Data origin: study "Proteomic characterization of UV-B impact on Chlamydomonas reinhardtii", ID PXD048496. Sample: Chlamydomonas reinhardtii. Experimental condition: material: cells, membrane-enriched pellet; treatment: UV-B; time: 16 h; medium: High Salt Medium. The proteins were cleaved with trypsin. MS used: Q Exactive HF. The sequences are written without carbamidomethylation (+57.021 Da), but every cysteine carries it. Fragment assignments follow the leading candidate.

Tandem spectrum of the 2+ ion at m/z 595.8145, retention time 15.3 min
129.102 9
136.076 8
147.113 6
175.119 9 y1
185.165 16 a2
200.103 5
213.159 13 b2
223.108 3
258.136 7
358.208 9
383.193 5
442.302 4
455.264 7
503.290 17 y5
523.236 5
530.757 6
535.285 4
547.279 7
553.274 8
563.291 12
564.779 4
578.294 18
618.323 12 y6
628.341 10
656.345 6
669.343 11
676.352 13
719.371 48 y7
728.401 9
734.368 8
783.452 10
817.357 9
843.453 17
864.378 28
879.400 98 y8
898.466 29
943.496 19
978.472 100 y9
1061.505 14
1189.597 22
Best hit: VLVCTDSVAAR (very strong)
Error: +1.6 ppm | Organism: Chlamydomonas reinhardtii | Observed mass: 1189.614 Da